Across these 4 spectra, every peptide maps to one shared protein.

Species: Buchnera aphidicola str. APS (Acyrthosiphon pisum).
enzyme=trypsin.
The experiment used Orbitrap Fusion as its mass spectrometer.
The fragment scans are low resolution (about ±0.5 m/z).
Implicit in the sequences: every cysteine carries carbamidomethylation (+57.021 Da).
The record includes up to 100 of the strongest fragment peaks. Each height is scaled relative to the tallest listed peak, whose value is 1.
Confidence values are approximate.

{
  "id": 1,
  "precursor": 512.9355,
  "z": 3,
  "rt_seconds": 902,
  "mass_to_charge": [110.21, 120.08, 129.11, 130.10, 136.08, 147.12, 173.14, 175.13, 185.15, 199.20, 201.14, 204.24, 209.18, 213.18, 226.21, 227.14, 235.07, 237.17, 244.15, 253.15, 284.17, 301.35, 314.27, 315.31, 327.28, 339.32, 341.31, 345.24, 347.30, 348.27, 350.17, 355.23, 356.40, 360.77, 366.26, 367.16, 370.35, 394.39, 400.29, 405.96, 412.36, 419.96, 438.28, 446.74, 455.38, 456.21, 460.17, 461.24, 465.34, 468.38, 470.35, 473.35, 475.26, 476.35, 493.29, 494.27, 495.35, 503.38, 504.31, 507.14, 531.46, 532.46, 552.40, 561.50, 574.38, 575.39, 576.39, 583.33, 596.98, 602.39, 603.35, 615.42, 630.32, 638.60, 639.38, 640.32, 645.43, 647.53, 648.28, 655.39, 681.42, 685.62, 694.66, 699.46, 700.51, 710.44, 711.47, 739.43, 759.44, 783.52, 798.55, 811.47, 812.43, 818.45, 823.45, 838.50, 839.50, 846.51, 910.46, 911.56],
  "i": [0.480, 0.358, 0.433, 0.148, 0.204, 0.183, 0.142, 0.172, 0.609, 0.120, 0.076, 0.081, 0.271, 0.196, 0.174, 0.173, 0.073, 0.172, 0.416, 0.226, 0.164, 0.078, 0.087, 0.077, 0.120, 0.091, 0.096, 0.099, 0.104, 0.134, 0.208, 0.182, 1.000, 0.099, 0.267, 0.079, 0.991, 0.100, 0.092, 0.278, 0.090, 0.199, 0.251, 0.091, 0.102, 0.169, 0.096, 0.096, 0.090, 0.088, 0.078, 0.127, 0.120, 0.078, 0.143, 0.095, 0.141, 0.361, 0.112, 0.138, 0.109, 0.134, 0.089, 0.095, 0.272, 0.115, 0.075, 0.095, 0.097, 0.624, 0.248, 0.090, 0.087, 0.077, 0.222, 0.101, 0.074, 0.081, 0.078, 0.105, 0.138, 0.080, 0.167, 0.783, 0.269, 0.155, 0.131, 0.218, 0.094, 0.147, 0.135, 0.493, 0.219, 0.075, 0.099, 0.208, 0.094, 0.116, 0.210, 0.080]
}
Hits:
#1 HDIHVHVPEGATPK (confidence 99%)
Ions assigned:
147.12 → y1 +K
244.15 → y2 +P
345.24 → y3 +T
473.35 → y5 +GA
699.46 → y7 +PE
798.55 → y8 +V
253.15 → b2 +HD
366.26 → b3 +I
503.38 → b4 +H
739.43 → b6 +VH
370.35 → b6 2+
838.50 → b7 +V
419.96 → b7 2+
561.50 → b10 2+ +PEG
596.98 → b11 2+ +A
647.53 → b12 2+ +T
129.11 → y1-H2O
226.21 → y2-H2O
327.28 → y3-H2O
235.07 → b2-H2O
348.27 → b3-H2O
638.60 → b12-H2O 2+
468.38 → y9 2+ or b8 2+
602.39 → y6 or b5
110.21 → Imm-H
367.16 → b3 isotope
504.31 → b4 isotope
839.50 → b7 isotope

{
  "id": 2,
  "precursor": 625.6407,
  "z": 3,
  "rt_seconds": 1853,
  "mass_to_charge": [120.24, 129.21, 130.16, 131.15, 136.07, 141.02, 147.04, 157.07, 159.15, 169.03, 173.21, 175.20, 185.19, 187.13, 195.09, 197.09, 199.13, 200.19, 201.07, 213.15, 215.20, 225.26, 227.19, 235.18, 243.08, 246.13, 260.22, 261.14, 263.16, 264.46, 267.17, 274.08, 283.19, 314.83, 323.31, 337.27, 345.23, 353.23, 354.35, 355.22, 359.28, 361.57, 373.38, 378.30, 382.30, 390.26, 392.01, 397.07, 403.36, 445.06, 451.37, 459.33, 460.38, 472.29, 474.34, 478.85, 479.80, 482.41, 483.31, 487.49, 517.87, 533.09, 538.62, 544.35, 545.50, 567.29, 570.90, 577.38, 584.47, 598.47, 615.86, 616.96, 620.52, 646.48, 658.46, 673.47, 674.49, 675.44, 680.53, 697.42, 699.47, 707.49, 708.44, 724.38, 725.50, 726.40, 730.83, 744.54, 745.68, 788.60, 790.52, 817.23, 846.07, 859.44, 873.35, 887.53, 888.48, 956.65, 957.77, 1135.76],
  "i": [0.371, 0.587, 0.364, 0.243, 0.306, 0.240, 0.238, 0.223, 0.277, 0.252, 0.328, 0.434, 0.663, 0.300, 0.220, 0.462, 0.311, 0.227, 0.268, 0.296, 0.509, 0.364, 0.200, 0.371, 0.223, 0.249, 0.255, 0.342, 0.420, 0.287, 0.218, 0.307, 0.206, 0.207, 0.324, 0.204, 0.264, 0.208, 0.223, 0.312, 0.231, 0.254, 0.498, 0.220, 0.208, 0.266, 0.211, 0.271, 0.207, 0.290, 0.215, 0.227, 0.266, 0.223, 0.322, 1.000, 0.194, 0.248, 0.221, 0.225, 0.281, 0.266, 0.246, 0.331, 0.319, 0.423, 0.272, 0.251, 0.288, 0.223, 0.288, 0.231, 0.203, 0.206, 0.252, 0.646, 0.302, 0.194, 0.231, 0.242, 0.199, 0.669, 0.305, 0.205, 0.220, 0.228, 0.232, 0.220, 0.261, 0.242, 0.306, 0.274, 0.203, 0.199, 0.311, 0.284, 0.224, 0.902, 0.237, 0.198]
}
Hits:
#1 ELGDM(+15.99)DEIPDENKILK (confidence 99%)
Ions assigned:
147.04 → y1 +K
260.22 → y2 +L
373.38 → y3 +I
744.54 → y6 +ENK
859.44 → y7 +D
956.65 → y8 +P
478.85 → y8 2+
730.83 → y12 2+
788.60 → y13 2+ +D
817.23 → y14 2+ +G
873.35 → y15 2+ +L
243.08 → b2 +EL
460.38 → b8 2+
355.22 → y3-H2O
726.40 → y6-H2O
397.07 → b4-H2O
215.20 → a2
957.77 → y8 isotope

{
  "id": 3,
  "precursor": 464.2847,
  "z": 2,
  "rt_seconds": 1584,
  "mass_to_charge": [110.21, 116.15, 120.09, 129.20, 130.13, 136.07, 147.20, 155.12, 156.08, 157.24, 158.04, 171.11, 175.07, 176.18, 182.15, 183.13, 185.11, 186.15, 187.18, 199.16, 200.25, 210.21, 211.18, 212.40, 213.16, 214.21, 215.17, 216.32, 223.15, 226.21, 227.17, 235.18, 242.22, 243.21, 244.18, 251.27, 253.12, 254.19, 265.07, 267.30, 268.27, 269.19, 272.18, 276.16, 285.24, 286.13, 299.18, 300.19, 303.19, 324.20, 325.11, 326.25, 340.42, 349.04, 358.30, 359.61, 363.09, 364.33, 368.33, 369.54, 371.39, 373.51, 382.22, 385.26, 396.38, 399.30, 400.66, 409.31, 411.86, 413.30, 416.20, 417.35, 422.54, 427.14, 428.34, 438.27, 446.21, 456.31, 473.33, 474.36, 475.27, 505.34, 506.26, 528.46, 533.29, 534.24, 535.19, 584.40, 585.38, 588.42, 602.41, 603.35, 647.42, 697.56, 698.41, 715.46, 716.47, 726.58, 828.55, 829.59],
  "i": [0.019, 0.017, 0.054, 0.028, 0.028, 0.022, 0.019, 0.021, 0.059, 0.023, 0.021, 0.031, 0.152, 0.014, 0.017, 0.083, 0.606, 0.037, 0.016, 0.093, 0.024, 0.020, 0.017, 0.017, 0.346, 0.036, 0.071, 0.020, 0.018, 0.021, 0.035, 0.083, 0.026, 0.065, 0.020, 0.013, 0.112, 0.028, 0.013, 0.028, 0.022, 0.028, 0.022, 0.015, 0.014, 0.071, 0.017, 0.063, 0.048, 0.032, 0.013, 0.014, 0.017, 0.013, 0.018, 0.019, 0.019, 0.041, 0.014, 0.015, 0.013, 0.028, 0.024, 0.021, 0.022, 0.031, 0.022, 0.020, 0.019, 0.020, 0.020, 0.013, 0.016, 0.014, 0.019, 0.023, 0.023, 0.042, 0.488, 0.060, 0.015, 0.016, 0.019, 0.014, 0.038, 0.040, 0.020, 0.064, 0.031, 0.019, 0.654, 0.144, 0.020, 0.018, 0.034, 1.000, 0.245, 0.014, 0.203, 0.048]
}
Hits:
#1 VLIEGLQR (confidence 99%)
Ions assigned:
175.07 → y1 +R
303.19 → y2 +Q
473.33 → y4 +GL
602.41 → y5 +E
715.46 → y6 +I
828.55 → y7 +L
213.16 → b2 +VL
399.30 → y3-NH3
456.31 → y4-NH3
584.40 → y5-H2O
698.41 → y6-NH3
185.11 → a2
474.36 → y4 isotope
603.35 → y5 isotope
716.47 → y6 isotope
829.59 → y7 isotope

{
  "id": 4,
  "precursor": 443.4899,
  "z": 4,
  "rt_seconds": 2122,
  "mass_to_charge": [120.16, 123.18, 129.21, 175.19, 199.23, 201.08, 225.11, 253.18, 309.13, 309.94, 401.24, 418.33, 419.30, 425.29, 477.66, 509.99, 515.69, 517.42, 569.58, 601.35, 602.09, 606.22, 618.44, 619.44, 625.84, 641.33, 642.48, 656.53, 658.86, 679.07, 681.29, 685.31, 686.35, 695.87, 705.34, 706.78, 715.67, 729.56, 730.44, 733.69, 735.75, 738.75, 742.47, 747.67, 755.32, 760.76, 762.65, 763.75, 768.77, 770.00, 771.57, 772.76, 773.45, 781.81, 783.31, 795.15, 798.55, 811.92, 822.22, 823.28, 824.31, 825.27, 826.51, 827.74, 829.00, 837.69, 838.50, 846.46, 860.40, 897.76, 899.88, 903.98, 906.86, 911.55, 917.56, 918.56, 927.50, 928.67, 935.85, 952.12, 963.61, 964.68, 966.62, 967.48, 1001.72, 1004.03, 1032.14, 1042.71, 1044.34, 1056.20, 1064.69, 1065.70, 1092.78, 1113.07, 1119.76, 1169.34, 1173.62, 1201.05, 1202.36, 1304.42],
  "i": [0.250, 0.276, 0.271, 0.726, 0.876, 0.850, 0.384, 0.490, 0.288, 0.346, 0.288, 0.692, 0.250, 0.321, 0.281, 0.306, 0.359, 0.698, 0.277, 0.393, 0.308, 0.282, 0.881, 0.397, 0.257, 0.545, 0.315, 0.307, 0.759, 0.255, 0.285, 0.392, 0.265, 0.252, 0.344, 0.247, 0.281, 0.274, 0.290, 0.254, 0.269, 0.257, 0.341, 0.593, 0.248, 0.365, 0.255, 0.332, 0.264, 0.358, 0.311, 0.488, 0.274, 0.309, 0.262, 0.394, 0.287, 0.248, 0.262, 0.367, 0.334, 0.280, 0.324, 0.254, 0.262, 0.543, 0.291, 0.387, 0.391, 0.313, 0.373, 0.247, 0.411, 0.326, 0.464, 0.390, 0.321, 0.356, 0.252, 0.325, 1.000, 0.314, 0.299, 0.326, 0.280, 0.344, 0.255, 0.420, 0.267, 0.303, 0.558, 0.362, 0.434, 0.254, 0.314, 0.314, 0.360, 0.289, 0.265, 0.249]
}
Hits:
#1 ILDIDHFGLETVKDR (confidence 99%)
Ions assigned:
175.19 → y1 +R
418.33 → y3 +KD
517.42 → y4 +V
618.44 → y5 +T
917.56 → y8 +GLE
1064.69 → y9 +F
601.35 → y10 2+ +H
658.86 → y11 2+ +D
715.67 → y12 2+ +I
477.66 → y12 3+
911.55 → b8
729.56 → y6-H2O
730.44 → y6-NH3
199.23 → a2
401.24 → y3-NH3 or y10 3+
120.16 → Imm-F
419.30 → y3 isotope
619.44 → y5 isotope
1065.70 → y9 isotope

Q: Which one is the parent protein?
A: Lon protease (lon, P57549).

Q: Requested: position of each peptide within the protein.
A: VLIEGLQR (90-97), ELGDMDEIPDENKILK (240-255), ILDIDHFGLETVKDR (319-333), HDIHVHVPEGATPK (662-675).

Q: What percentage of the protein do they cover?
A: That is 53 of 777 residues, so 7%.